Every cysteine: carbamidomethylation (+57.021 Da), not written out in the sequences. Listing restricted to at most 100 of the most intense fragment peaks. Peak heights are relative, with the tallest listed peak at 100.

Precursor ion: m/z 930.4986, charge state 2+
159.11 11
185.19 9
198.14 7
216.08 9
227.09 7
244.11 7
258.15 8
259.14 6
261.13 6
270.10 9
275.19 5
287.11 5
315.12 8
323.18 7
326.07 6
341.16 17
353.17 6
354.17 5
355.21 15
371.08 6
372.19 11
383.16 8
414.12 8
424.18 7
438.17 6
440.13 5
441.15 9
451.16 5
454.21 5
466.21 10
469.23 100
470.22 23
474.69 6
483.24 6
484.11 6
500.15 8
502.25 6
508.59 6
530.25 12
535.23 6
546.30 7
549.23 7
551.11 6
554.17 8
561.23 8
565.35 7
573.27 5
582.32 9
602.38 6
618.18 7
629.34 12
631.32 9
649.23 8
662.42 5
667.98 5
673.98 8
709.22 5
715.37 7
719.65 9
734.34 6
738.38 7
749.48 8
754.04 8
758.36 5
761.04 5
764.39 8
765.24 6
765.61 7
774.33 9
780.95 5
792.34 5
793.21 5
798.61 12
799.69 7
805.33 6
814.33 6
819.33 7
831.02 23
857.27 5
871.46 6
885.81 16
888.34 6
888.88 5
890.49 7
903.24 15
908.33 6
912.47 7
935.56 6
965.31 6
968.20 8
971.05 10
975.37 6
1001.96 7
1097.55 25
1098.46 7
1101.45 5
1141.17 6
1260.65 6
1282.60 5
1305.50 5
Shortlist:
  QSATLVYPEGVFVPPQK [secure, 99%]
Modifications: none | Calculated mass: 1858.9829 Da | Precursor error: -0.1 ppm | Explained intensity: 32% | Protein match: Isoleucine--tRNA ligase (ileS, Q10YK7) | Residues: 1028-1044 | Species: Trichodesmium erythraeum | Precursor neutral mass: 1858.983 Da | Residues whose order the peaks leave open: Q1-S2, T4-V6, P8-E9, G10-V11, F12-V13, Q16-K17
Fragment ions:
* 275.19 = y2
* 372.19 = y3
* 469.23 = y4
* 715.37 = y6
* 871.46 = y8
* 1097.55 = y10
* 1260.65 = y11
* 631.32 = y11++
* 216.08 = b2
* 287.11 = b3
* 258.15 = y2-NH3
* 355.21 = y3-NH3
* 198.14 = b2-H2O
* 270.10 = b3-NH3
* 371.08 = b4-NH3
* 483.24 = b5-H2O
* 484.11 = b5-NH3
* 582.32 = b6-H2O
* 470.22 = y4 13C
* 1098.46 = y10 13C

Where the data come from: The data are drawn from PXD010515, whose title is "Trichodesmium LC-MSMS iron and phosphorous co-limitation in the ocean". Taxon: Trichodesmium erythraeum IMS101. Experimental condition: strain: IMS101. Proteolysis was carried out with trypsin. Instrument: Orbitrap Fusion. MS2 resolution: low (0.5 m/z tolerance).